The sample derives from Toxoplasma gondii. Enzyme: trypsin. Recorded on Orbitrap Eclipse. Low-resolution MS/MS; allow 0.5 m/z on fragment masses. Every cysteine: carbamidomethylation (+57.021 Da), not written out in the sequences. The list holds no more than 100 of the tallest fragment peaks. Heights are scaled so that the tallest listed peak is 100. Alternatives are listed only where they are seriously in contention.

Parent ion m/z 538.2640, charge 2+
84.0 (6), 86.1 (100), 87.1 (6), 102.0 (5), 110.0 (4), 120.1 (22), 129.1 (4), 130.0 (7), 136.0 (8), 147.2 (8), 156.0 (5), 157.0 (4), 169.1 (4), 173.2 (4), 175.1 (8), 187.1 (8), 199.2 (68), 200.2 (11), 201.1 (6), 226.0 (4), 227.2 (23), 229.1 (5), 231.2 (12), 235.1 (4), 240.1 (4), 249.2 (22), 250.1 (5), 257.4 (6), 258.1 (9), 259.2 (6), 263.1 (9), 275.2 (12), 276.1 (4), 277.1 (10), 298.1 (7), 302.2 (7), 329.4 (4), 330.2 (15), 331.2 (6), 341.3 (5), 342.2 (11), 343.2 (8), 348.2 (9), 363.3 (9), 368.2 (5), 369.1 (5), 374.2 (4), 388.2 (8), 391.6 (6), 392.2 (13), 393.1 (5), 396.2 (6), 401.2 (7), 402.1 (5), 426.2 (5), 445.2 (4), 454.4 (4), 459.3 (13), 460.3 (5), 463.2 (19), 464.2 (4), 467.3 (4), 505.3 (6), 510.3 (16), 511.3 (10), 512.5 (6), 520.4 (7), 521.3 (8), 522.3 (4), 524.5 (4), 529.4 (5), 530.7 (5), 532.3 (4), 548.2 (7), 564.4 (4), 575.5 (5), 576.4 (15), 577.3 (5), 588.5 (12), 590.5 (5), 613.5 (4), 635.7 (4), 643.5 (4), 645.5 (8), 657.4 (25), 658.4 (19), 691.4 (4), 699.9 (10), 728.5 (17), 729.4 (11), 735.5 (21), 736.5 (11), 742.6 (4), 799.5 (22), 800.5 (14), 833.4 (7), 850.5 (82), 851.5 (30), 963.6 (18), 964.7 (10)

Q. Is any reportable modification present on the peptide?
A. No modification to report.

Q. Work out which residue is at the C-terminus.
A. Arginine [R].

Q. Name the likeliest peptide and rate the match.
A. EFAAFFSTR (confidence 0.99)

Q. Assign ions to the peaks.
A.
m/z 175.1: y1
m/z 363.3: y3
m/z 510.3: y4
m/z 657.4: y5
m/z 728.5: y6
m/z 799.5: y7
m/z 277.1: b2
m/z 348.2: b3
m/z 330.2: b3-H2O
m/z 401.2: b4-H2O
m/z 249.2: a2
m/z 120.1: immonium F

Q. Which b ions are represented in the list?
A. b2 and b3.

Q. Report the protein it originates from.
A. Oxidoreductase, short chain dehydrogenase/reductase family protein (TGME49_309265, S8G3V4), residues 388 to 396.

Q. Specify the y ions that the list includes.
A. y1, y3, y4, y5, y6 and y7.

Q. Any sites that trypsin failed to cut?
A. Count: 0.